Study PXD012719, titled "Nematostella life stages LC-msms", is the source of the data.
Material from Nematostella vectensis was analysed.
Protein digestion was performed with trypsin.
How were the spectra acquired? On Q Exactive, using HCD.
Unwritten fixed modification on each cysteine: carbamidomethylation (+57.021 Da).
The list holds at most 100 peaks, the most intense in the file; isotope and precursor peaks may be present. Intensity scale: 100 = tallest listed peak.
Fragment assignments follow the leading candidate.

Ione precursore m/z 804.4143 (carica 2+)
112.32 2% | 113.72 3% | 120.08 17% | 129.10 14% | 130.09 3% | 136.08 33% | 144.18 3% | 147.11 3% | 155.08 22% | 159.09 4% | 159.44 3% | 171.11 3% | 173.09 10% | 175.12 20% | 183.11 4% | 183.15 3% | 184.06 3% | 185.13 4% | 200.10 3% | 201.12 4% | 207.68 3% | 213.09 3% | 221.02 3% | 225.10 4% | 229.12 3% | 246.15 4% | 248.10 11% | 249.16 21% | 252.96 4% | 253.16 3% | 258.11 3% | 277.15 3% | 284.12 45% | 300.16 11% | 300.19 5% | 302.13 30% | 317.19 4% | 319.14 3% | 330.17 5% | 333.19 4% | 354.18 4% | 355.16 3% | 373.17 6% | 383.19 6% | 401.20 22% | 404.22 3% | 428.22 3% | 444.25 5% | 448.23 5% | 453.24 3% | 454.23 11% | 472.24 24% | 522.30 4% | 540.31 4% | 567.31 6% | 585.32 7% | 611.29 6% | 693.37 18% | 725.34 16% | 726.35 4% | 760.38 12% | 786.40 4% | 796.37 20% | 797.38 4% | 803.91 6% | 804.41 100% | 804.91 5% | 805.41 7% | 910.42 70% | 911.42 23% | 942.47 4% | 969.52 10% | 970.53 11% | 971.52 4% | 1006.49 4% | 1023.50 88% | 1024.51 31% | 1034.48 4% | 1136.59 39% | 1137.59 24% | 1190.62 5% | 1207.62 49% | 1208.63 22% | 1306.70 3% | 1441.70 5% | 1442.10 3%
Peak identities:
1023.50,y9+
910.42,y8+
1207.62,y11+
284.12,b3-H2O+
1136.59,y10+
136.08,imm Y
1024.51,y9+ iso1
302.13,b3+
1137.59,y10+ iso1
472.24,b5+
911.42,y8+ iso1
1208.63,y11+ iso1
155.08,b2-H2O+
401.20,b4+
796.37,y7+
175.12,y1+
725.34,y6+
760.38,y14-NH3++
454.23,b5-H2O+
300.16,internal EVA
173.09,b2+
585.32,b6+
611.29,y5+
383.19,b4-H2O+
567.31,b6-H2O+
444.25,a5+
448.23,y4+
330.17,internal TEV
1006.49,y9-NH3+
797.38,y7+ iso1
726.35,y6+ iso1
201.12,internal EV-CO
246.15,y2+
185.13,internal AI
317.19,y3+
1306.70,y12+
229.12,internal EV
171.11,internal VA
Best candidate: ATEVAILNANYMAAR (99%)
Modifications: none | Monoisotopic mass: 1606.8137 Da | Backbone bonds with an ion: 13 of 14 | From protein: Glycine dehydrogenase C-terminal domain-containing protein (NEMVEDRAFT_v1g203293, A7RWQ5) | Protein's organism: Nematostella vectensis | Neutral mass: 1606.814 Da